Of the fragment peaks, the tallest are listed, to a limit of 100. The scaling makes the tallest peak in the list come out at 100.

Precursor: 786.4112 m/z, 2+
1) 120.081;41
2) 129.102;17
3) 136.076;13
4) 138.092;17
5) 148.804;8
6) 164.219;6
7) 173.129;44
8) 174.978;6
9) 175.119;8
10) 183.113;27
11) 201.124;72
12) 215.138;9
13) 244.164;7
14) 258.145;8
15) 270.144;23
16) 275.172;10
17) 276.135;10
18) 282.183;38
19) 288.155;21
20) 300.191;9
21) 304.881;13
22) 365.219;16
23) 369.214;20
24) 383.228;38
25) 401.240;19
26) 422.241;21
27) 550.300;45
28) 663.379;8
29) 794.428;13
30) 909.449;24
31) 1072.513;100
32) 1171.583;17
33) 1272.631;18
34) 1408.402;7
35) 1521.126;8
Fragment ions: imm. F at 120.081; y1-H2O+ at 129.102; imm. Y at 136.076; a2+ at 173.129; b2-H2O+ at 183.113; b2+ at 201.124; y2-NH3+ at 258.145; internal SVT-H2O at 270.144; y2+ at 275.172; internal FQ at 276.135; b3-H2O+ at 282.183; internal SVT at 288.155; b3+ at 300.191; b4-H2O+ at 383.228; b4+ at 401.240; y3+ at 422.241; y5+ at 550.300; b6+ at 663.379; y7+ at 794.428; b8+ at 909.449; y9+ at 1072.513; y10+ at 1171.583; y11+ at 1272.631
Suggested sequence: LSVTVYDMIGAFQK (confidence 99%)
Modified residues: none | Chemical formula: C72H114N16O21S | Mass error: +0.8 ppm | Intensity explained: 84% | Bond coverage: 10 of 13 | Protein: Segregation and condensation protein A (scpA, P35154) | Protein positions: 146-159 | Taxon: Bacillus subtilis | Residues whose order the peaks leave open: L1-S2, G10-A11, Q13-K14

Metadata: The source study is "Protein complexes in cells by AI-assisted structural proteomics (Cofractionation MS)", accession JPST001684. Sample origin: Bacillus subtilis subsp. subtilis str. 168. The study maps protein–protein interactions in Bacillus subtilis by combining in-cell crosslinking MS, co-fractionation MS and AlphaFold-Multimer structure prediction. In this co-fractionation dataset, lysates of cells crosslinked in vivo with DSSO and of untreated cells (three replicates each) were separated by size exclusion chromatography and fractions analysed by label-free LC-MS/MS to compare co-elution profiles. Proteins were digested with trypsin. The peptides were measured on Q Exactive.